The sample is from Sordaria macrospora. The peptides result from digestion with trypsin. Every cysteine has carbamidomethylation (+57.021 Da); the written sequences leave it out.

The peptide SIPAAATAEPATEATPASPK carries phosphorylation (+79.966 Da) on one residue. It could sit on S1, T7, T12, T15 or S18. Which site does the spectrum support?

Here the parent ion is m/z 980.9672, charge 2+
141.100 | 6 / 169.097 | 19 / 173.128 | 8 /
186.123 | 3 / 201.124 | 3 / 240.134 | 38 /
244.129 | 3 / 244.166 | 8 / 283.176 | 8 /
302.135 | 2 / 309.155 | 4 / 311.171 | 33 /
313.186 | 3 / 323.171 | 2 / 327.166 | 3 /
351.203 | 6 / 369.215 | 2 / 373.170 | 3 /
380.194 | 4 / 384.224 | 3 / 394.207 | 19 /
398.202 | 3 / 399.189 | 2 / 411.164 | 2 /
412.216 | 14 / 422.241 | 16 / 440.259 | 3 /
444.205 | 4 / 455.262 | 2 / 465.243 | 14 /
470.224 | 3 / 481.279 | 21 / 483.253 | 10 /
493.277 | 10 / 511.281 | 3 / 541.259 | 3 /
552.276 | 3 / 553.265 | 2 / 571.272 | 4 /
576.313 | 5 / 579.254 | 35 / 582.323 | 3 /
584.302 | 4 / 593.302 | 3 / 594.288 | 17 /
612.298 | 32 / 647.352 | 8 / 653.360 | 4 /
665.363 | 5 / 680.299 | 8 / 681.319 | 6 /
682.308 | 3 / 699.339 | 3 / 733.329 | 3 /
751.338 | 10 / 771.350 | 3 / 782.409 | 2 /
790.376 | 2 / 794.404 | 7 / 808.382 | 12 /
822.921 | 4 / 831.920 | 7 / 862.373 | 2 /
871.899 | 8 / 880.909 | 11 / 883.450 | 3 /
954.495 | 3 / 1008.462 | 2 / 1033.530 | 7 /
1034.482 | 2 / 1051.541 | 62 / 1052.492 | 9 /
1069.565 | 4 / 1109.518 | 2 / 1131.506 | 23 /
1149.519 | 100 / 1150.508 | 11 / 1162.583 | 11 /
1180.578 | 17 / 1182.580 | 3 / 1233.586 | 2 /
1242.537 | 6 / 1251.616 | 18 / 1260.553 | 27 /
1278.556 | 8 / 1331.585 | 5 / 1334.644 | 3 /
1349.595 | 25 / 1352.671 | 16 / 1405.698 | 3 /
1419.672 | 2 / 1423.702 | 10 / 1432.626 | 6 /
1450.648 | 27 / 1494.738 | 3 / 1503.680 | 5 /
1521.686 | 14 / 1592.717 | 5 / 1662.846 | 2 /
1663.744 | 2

The ions y3 at 411.164 and y5 at 579.254 fit S18 and not T15. y5 at 579.254, y6 at 680.299 and y7 at 751.338 can be explained by S18 but not by T12. When tested against y5 at 579.254, y11 at 1149.519 and y13 at 1349.595, the placement at S18 holds and the placement at T7 does not. S18 carries the modification: SIPAAATAEPATEATPAS[Phospho]PK.

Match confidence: very strong
Marked peaks:
244.166,y2
411.164,y3
579.254,y5
680.299,y6
751.338,y7
1149.519,y11
1278.556,y12
1349.595,y13
1450.648,y14
1521.686,y15
1592.717,y16
1663.744,y17
880.909,y18^2
201.124,b2
369.215,b4
511.281,b6
313.186,y3-H3PO4
384.224,y4-H3PO4
481.279,y5-H3PO4
582.323,y6-H3PO4
653.360,y7-H3PO4
733.329,y7-H2O
782.409,y8-H3PO4
862.373,y8-H2O
883.450,y9-H3PO4
954.495,y10-H3PO4
1051.541,y11-H3PO4
1131.506,y11-H2O
1180.578,y12-H3PO4
1260.553,y12-H2O
1251.616,y13-H3PO4
1331.585,y13-H2O
1352.671,y14-H3PO4
1432.626,y14-H2O
1423.702,y15-H3PO4
1503.680,y15-H2O
1494.738,y16-H3PO4
1662.846,y18-H3PO4
831.920,y18-H3PO4^2
871.899,y18-H2O^2
351.203,b4-H2O
422.241,b5-H2O
493.277,b6-H2O
665.363,b8-H2O
794.404,b9-H2O
173.128,a2
169.097,int(PA)
240.134,int(PAA)
244.129,int(AAT)
302.135,int(TAE)
311.171,int(PAAA)
373.170,int(ATAE)
399.189,int(TAEP)
412.216,int(PAAAT)
470.224,int(PATEA)
483.253,int(PAAATA)
571.272,int(PATEAT)